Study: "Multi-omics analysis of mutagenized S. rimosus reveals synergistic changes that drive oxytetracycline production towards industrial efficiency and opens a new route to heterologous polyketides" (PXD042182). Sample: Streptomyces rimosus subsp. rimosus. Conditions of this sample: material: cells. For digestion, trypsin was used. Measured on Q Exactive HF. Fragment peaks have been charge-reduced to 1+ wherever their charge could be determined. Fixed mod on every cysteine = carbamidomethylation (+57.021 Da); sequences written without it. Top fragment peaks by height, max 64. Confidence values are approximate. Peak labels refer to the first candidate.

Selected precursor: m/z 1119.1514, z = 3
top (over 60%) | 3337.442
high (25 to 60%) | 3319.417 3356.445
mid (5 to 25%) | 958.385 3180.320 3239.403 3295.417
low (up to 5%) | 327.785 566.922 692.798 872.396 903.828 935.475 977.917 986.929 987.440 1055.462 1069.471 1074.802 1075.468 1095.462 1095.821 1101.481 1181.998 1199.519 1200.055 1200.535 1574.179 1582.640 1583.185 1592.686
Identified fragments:
986.929 → y21++
1199.519 → y25++
958.385 → b10
1069.471 → b22++
1200.535 → y13-H2O
977.917 → y21-H2O++
1583.185 → y33-H2O++
1582.640 → b34-NH3++
Best candidate: DGRPGSGSEDGRPDTEPGSGPEGGRPGSGSGSEDR
Probability: 60%
Next best: none of these (confidence 40%)